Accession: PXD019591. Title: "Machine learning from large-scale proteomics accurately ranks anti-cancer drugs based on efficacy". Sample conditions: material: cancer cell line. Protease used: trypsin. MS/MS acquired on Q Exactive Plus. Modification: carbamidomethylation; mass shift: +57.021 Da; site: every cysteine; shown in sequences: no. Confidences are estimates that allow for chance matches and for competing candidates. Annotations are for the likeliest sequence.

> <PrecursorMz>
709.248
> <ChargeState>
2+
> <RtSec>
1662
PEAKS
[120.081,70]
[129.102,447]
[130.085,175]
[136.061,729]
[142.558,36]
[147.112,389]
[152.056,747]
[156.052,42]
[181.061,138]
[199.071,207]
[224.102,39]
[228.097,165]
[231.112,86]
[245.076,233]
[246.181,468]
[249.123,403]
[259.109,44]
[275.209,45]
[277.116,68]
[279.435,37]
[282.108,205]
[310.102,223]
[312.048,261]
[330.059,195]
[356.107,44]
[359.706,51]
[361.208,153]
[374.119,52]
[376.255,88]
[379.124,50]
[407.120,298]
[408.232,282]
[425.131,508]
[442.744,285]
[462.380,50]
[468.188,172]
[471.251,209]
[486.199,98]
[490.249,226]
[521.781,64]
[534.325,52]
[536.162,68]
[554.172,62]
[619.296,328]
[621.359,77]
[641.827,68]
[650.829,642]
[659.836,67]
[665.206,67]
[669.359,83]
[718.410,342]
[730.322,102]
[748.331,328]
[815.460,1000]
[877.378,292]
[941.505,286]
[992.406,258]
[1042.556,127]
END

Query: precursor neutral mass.
1416.481 Da, which is the difference m/z − 1.00728 multiplied by 2.

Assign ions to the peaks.
147.112 is y1 +K, 246.181 is y2 +V, 361.208 is y3 +D, 490.249 is y4 +E, 619.296 is y5 +E, 748.331 is y6 +E, 877.378 is y7 +E, 992.406 is y8 +D, 129.102 is y1-18, 130.085 is y1-17, 730.322 is y6-18, 199.071 is b2-98, 356.107 is int. EDE-18, 374.119 is int. EDE

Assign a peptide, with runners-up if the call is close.
ES[Phospho]EDEEEEDVK
Confidence: very high

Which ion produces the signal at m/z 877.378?
The signal at m/z 877.378 corresponds to y7, namely the last 7 residues (EEEEDVK), charge 1+.

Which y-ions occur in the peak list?
y1, y2, y3, y4, y5, y6, y7 and y8.

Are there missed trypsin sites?
No site was missed.